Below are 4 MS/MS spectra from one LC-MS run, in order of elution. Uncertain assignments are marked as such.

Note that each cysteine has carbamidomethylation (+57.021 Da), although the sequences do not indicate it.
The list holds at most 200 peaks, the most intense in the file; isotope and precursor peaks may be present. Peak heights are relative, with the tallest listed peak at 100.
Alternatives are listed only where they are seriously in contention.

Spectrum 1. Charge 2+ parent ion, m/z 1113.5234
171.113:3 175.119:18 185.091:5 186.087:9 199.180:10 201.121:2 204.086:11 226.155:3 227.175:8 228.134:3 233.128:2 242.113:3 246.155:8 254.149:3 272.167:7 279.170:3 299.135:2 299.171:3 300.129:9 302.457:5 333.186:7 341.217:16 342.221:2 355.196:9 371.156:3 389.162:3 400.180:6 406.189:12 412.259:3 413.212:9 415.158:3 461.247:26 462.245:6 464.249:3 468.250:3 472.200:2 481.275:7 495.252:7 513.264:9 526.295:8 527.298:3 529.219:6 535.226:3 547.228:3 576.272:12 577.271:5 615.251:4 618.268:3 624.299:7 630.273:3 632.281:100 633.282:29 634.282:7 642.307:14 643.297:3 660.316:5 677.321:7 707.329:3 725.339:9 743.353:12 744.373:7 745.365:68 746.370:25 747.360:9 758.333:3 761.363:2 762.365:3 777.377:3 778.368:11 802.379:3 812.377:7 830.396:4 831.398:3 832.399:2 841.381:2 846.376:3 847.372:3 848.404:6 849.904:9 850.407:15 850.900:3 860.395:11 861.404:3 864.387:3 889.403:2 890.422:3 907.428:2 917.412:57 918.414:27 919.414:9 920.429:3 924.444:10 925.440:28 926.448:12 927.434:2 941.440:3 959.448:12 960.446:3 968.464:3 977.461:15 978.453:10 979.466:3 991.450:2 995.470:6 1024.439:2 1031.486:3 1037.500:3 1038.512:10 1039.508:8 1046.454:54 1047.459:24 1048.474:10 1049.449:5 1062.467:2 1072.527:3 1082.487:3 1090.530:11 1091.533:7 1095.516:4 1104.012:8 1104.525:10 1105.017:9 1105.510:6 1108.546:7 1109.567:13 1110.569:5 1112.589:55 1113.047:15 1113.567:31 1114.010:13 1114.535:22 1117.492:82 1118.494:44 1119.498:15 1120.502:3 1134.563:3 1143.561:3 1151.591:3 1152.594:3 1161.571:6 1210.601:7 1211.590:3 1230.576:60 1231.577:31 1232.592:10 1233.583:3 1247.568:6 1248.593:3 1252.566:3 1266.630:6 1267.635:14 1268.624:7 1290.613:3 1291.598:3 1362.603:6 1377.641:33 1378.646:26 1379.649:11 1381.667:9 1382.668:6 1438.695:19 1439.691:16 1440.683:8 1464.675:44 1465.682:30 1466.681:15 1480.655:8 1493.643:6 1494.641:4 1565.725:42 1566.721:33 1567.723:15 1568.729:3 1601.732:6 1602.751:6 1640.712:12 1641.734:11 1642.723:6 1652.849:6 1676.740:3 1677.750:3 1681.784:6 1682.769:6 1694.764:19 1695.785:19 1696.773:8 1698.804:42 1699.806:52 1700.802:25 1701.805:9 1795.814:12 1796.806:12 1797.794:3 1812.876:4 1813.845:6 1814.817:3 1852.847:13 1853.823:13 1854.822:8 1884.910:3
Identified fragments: 171.113 -> b2, 175.119 -> y1, 246.155 -> y2, 254.149 -> b3-H2O, 355.196 -> b4-H2O, 389.162 -> y3-NH3, 406.189 -> y3, 513.264 -> b6-H2O, 535.226 -> y4, 615.251 -> y5-NH3, 632.281 -> y5, 633.282 -> y5 M+1, 634.282 -> y5 M+2, 642.307 -> b7-H2O, 660.316 -> b7, 743.353 -> b8-H2O, 745.365 -> y6, 746.370 -> y6 M+1, 761.363 -> b8, 762.365 -> b8 M+1, 830.396 -> b9-H2O, 831.398 -> b9-H2O M+1, 832.399 -> b9-H2O M+2, 848.404 -> b9, 860.395 -> y7, 861.404 -> y7 M+1, 889.403 -> y16-H2O 2+, 917.412 -> y8, 918.414 -> y8 M+1, 919.414 -> y8 M+2, 995.470 -> b10, 1046.454 -> y9, 1047.459 -> y9 M+1, 1090.530 -> b11-H2O, 1091.533 -> b11-H2O M+1, 1104.012 -> parent-H2O 2+, 1108.546 -> b11, 1117.492 -> y10, 1118.494 -> y10 M+1, 1119.498 -> y10 M+2, 1120.502 -> y10 M+3, 1161.571 -> b12-H2O, 1230.576 -> y11, 1231.577 -> y11 M+1, 1290.613 -> b13-H2O, 1377.641 -> y12, 1378.646 -> y12 M+1, 1379.649 -> y12 M+2, 1464.675 -> y13, 1465.682 -> y13 M+1, 1466.681 -> y13 M+2, 1565.725 -> y14, 1566.721 -> y14 M+1, 1567.723 -> y14 M+2, 1568.729 -> y14 M+3, 1676.740 -> y15-H2O, 1677.750 -> y15-H2O M+1, 1694.764 -> y15, 1795.814 -> y16, 1796.806 -> y16 M+1, 1797.794 -> y16 M+2, 1852.847 -> y17
Likeliest peptide: IGTTGTETSFLAEGDLPECAR with an M+1 precursor, near certain

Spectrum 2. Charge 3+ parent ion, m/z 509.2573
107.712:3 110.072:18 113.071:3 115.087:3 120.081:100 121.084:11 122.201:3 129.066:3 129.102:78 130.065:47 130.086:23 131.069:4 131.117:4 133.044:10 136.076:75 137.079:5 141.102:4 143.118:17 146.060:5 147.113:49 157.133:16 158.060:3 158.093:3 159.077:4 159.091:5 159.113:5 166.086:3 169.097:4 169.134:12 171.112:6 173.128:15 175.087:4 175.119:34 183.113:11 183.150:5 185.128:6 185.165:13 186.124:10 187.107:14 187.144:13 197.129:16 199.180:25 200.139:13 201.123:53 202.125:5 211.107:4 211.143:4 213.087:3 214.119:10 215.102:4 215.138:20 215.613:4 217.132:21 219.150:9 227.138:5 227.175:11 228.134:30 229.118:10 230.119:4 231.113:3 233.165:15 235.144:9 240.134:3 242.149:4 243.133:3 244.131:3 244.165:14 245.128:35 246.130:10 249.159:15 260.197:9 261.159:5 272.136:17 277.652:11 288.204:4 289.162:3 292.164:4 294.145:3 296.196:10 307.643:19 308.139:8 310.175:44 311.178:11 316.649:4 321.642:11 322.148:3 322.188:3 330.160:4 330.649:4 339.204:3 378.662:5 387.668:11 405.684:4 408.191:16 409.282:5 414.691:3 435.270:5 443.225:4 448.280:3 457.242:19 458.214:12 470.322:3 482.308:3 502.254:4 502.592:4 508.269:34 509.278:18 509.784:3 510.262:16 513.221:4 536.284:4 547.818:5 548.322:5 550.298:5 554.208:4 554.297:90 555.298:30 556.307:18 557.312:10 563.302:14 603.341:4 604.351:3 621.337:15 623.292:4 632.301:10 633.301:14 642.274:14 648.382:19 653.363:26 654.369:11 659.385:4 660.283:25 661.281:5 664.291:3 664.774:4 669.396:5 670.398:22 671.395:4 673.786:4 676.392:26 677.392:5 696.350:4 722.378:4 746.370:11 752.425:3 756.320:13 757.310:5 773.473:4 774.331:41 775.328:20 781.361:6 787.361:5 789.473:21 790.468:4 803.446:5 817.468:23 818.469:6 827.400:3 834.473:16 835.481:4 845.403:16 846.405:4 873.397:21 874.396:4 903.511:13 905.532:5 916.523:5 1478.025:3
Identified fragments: 120.081 -> imm(F), 121.084 -> imm(F) M+1, 129.102 -> y1-H2O, 130.086 -> y1-NH3, 136.076 -> imm(Y), 137.079 -> imm(Y) M+1, 147.113 -> y1, 159.091 -> imm(W), 272.136 -> b2, 277.652 -> y4 2+, 292.164 -> y2-H2O, 296.196 -> internal VVP, 310.175 -> y2, 311.178 -> y2 M+1, 321.642 -> b4-H2O 2+, 330.649 -> b4 2+, 378.662 -> b5-H2O 2+, 387.668 -> b5 2+, 408.191 -> internal PFY, 457.242 -> y3, 458.214 -> b3, 536.284 -> y4-H2O, 554.297 -> y4, 555.298 -> y4 M+1, 642.274 -> b4-H2O, 653.363 -> y5, 654.369 -> y5 M+1, 660.283 -> b4, 661.281 -> b4 M+1, 752.425 -> y6, 756.320 -> b5-H2O, 757.310 -> b5-NH3, 774.331 -> b5, 775.328 -> b5 M+1, 845.403 -> a6, 846.405 -> a6 M+1, 873.397 -> b6, 874.396 -> b6 M+1
Likeliest peptide: RDWW(+15.99)NVVPFYK, likely

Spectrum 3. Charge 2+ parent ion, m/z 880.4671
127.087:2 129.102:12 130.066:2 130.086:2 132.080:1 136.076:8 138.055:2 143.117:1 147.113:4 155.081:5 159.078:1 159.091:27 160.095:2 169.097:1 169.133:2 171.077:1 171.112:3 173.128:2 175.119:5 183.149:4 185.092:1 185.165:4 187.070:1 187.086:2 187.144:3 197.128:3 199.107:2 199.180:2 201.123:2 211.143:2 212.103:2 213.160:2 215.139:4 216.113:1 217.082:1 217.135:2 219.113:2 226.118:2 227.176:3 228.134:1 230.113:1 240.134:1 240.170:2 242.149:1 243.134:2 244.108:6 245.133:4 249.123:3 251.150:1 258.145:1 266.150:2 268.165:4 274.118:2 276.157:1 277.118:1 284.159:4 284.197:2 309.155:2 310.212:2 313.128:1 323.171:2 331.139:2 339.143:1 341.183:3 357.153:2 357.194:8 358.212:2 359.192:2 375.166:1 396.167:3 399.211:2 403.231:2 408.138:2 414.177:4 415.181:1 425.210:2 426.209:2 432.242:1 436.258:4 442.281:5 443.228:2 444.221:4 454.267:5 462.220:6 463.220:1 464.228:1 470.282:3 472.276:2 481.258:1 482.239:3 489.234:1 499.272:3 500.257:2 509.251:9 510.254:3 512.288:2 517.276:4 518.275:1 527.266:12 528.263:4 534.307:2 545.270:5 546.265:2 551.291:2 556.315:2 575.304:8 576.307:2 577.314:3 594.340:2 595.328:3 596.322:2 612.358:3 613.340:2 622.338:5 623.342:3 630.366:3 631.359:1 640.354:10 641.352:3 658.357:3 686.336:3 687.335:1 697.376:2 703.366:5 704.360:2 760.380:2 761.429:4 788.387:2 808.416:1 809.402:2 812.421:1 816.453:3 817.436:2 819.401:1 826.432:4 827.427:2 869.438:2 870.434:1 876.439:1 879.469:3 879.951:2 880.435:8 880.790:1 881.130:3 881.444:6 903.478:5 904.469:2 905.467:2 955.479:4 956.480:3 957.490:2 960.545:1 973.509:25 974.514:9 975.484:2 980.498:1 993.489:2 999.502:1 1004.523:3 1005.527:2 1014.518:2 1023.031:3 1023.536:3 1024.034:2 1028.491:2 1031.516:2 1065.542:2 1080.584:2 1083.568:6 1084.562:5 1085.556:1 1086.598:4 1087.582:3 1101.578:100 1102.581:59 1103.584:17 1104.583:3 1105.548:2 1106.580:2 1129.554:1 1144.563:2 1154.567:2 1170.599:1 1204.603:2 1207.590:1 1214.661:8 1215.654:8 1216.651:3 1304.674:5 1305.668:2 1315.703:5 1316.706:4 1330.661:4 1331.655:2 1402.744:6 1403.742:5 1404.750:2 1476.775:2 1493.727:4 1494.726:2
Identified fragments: 129.102 -> y1-H2O, 130.086 -> y1-NH3, 143.117 -> a2, 147.113 -> y1, 159.091 -> imm(W), 160.095 -> imm(W) M+1, 171.112 -> b2, 173.128 -> internal SL-CO, 183.149 -> internal IP-CO, 187.070 -> internal GE, 187.144 -> internal TI-CO, 197.128 -> internal TI-H2O, 199.107 -> internal PT, 201.123 -> internal SL, 211.143 -> internal IP, 215.139 -> internal TI, 216.113 -> internal GW-CO, 242.149 -> internal LQ, 244.108 -> internal GW, 258.145 -> y2-H2O, 274.118 -> internal WS, 276.157 -> y2, 313.128 -> internal GWS-H2O, 331.139 -> internal GWS, 357.153 -> internal WST-H2O, 357.194 -> b3, 375.166 -> internal WST, 426.209 -> b4-H2O, 444.221 -> b4, 462.220 -> y4, 463.220 -> y4 M+1, 517.276 -> a5, 518.275 -> a5 M+1, 527.266 -> b5-H2O, 545.270 -> b5, 551.291 -> y10 2+, 575.304 -> y5, 576.307 -> y5 M+1, 640.354 -> b6-H2O, 641.352 -> b6-H2O M+1, 658.357 -> b6, 686.336 -> y6-NH3, 687.335 -> y6-NH3 M+1, 703.366 -> y6, 816.453 -> y7, 903.478 -> y8, 1004.523 -> y9, 1005.527 -> y9 M+1, 1083.568 -> y10-H2O, 1101.578 -> y10, 1102.581 -> y10 M+1, 1103.584 -> y10 M+2, 1104.583 -> y10 M+3, 1214.661 -> y11, 1215.654 -> y11 M+1, 1216.651 -> y11 M+2, 1315.703 -> y12, 1316.706 -> y12 M+1, 1402.744 -> y13, 1403.742 -> y13 M+1, 1404.750 -> y13 M+2
Likeliest peptide: LGWSTIPTSLQLGEEK with an M+1 precursor, near certain
Source protein: Uncharacterized protein (A0A7M7LJU2)

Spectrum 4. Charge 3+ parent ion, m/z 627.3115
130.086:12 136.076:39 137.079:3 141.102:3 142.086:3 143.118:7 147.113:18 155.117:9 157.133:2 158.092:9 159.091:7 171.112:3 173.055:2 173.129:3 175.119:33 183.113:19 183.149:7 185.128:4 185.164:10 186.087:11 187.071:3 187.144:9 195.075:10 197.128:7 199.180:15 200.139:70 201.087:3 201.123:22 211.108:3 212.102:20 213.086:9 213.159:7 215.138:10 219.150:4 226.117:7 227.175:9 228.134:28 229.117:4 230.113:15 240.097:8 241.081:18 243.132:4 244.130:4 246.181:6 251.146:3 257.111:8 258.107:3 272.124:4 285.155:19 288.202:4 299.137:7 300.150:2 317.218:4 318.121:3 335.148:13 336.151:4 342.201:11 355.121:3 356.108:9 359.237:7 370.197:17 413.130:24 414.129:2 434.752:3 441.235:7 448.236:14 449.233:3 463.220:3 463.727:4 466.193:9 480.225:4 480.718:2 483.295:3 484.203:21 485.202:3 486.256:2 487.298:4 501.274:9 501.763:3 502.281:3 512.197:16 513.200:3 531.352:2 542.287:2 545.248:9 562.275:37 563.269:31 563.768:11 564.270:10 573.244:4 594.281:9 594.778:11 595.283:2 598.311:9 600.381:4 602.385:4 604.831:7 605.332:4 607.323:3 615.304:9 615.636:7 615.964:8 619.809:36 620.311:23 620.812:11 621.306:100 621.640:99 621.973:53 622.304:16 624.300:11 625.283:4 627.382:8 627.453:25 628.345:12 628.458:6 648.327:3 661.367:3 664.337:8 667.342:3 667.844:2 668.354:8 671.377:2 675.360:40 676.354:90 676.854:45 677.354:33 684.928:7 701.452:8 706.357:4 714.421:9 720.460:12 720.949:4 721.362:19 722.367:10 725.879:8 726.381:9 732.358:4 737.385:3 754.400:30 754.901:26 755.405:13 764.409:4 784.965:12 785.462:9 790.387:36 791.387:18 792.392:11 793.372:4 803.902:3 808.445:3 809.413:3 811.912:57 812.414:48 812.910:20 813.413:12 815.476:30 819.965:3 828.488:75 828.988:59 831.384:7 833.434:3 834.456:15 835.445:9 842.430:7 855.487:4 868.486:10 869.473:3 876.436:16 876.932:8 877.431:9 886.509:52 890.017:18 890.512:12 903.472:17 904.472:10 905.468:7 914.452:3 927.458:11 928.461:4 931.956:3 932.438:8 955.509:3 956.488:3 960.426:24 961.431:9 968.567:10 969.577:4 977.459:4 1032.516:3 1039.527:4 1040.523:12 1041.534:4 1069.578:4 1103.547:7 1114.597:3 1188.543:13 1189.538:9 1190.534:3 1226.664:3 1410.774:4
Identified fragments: 157.133 -> internal IA-CO, 158.092 -> y1-NH3, 173.055 -> internal DG, 175.119 -> y1, 185.128 -> internal IA, 185.164 -> internal VL-CO, 199.180 -> internal LI-CO, 200.139 -> internal LN-CO, 201.123 -> internal ID-CO, 213.159 -> internal VL, 227.175 -> internal LI, 228.134 -> internal LN, 229.117 -> internal ID, 230.113 -> a2, 240.097 -> b2-H2O, 241.081 -> b2-NH3, 258.107 -> b2, 272.124 -> internal DGV, 318.121 -> y2-NH3, 335.148 -> y2, 336.151 -> internal IAE(+21.98), 342.201 -> internal IDL, 355.121 -> b3-H2O, 356.108 -> b3-NH3, 413.130 -> b4-NH3, 414.129 -> b4-NH3 M+1, 448.236 -> y3, 449.233 -> internal LIAE(+21.98), 512.197 -> b5-NH3, 513.200 -> b5-NH3 M+1, 545.248 -> y4-NH3, 562.275 -> y4, 563.269 -> y9 2+, 563.768 -> y9 2+ M+1, 564.270 -> y9 2+ M+2, 619.809 -> y10 2+, 620.311 -> y10 2+ M+1, 620.812 -> y10 2+ M+2, 621.306 -> parent-H2O 3+, 621.640 -> parent-H2O 3+ M+1, 621.973 -> parent-H2O 3+ M+2, 622.304 -> parent-H2O 3+ M+3, 624.300 -> b6-H2O, 625.283 -> b6-NH3, 667.342 -> y11-H2O 2+, 667.844 -> y11-H2O 2+ M+1, 675.360 -> y5, 676.354 -> y11 2+, 676.854 -> y11 2+ M+1, 677.354 -> y11 2+ M+2, 725.879 -> y12 2+, 726.381 -> y12 2+ M+1, 737.385 -> b7-H2O, 754.400 -> y13 2+, 754.901 -> y13 2+ M+1, 755.405 -> y13 2+ M+2, 790.387 -> y6, 791.387 -> y6 M+1, 792.392 -> y6 M+2, 811.912 -> y14 2+, 812.414 -> y14 2+ M+1, 812.910 -> y14 2+ M+2, 813.413 -> y14 2+ M+3, 876.436 -> y15 2+, 876.932 -> y15 2+ M+1, 877.431 -> y15 2+ M+2, 903.472 -> y7, 904.472 -> y7 M+1, 905.468 -> y7 M+2, 960.426 -> b9-NH3, 961.431 -> b9-NH3 M+1, 977.459 -> b9, 1188.543 -> b11-NH3, 1189.538 -> b11-NH3 M+1, 1190.534 -> b11-NH3 M+2
Likeliest peptide: QEDGVLIAEIDLNLCR plus a sodium ion in place of a proton (+21.982 Da), site not determined, very likely
Source protein: Beta-ureidopropionase (100114526, A0A7M7G229)

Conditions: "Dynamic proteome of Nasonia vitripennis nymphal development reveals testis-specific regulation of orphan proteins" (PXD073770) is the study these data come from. The sample under study is from Nasonia vitripennis. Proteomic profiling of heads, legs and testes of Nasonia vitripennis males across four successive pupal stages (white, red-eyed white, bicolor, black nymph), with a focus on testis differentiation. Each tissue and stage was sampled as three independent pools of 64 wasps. The sample was digested using trypsin. Instrument: Q Exactive HF.